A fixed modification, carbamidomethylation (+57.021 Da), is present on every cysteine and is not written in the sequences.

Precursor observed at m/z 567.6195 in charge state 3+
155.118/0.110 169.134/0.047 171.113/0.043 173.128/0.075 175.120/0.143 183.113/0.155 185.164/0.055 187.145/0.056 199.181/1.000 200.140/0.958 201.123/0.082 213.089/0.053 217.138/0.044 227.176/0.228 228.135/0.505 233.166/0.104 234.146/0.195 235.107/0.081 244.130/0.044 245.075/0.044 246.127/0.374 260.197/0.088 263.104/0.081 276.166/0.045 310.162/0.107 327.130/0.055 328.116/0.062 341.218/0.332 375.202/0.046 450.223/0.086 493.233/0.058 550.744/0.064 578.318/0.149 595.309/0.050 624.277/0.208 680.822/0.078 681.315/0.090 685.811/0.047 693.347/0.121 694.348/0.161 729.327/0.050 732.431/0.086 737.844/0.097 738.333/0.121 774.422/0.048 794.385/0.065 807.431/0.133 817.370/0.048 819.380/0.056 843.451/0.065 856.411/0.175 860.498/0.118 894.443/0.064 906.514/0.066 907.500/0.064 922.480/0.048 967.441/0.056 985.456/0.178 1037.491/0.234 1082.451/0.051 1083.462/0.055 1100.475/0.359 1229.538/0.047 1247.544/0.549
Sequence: IINIFDEYDKSESK - near certain, 99%
PTMs: none
Molecular formula: C76H117N17O27
Theoretical neutral mass: 1699.8305 Da
Intensity explained: 63%
Backbone bonds with an ion: 11 of 13
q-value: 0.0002
What each peak is:
ion	m/z
a(2)+	199.181
internal-IN-CO	200.140
y(10)+	1247.544
internal-IN	228.135
y(9)+	1100.475
b(3)+	341.218
b(2)+	227.176
y(10)++	624.277
y(2)+	234.146
y(8)+	985.456
y(7)+	856.411
y(5)+	578.318
y(6)+	693.347
y(12)++	737.844
y(4)+	450.223
internal-FD	263.104
y(11)++	680.822
y(13)++	794.385
y(9)++	550.744
y(8)++	493.233
y(8)-H2O+	967.441
y(9)-NH3+	1083.462
y(12)-NH3++	729.327
y(10)-H2O+	1229.538
internal-DK	244.130

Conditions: The sample: organism: Plasmodium falciparum; strain: NF54; extract: streptavidin pull-down of biotinylated proteins; method: nanoLC-MS/MS Orbitrap Exploris 480 DDA positive mode. The protease used was trypsin. Spectra were acquired by HCD fragmentation.